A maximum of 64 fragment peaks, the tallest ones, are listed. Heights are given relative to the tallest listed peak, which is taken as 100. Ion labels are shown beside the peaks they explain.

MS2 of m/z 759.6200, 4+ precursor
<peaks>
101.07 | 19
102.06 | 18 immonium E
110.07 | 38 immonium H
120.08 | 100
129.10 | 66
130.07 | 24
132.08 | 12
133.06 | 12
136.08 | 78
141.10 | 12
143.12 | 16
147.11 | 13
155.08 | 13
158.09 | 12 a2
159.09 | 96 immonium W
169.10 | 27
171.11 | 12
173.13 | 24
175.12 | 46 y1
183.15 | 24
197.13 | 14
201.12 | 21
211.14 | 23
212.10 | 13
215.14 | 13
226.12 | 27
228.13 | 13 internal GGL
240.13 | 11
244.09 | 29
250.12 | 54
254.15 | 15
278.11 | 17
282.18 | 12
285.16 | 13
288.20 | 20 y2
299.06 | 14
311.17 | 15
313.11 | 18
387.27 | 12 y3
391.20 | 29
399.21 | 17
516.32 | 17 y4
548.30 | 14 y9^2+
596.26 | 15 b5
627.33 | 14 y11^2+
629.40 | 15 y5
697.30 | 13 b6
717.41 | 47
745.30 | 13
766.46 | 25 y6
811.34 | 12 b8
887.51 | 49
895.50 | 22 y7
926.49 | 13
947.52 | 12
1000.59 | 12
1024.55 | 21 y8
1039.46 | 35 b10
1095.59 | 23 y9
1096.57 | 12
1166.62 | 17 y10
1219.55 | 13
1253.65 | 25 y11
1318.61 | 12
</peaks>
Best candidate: NAC[+57.0215]HLTGGLDWIDQ[+0.9840]SLSAAEEHLEVLR
Conf.: 0.65
Close rivals: NAC[+57.0215]HLTGGLDWIDQSLSAAEEHLEVLR with an M+1 precursor (prob. 0.35)
The extra dalton could be deamidation or an isotope peak.
Source protein: Transmembrane protein 98 (TMEM98, Q9Y2Y6)
Protein positions: 175-201
Protein's organism: Homo sapiens

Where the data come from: This sample is of Homo sapiens origin. Sample conditions: material: primary fibroblasts; treatment: interleukin 1-beta; extract: cytoplasmic fraction; method: Q Exactive, data-dependent, label-free. Protein digestion was performed with trypsin. MS/MS fragmentation: HCD.